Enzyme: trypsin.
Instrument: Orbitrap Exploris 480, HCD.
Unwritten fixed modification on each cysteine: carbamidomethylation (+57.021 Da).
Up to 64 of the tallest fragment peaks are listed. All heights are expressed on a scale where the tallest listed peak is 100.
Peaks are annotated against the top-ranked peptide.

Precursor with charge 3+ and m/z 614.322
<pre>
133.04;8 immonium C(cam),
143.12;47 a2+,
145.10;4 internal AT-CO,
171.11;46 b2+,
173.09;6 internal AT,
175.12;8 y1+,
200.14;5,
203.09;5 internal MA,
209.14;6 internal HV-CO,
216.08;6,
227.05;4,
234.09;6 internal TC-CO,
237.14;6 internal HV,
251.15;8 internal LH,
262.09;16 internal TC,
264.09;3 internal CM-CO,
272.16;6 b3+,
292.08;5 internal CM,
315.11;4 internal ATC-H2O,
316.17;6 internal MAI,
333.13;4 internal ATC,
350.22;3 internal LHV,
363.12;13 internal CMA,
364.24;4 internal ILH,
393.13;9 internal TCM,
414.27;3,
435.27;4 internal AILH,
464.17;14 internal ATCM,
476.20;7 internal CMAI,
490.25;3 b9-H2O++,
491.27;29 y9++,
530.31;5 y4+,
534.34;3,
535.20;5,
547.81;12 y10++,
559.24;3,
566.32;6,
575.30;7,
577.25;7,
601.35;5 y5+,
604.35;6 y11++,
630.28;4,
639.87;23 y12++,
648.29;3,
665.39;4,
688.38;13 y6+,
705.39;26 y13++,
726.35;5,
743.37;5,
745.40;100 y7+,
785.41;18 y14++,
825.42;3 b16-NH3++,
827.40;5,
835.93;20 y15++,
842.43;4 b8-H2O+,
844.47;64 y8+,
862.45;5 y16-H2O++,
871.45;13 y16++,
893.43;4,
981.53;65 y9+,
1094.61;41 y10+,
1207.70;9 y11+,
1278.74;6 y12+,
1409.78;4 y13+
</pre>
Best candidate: VATCMAILHVGSAQQVR - 0.99
Modifications: only the fixed ones | Explained intensity: 90% | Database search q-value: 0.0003 | Measured neutral mass: 1839.944 Da | Specificity: one end was not made by the enzyme | Residues whose order the peaks leave open: Q14-V16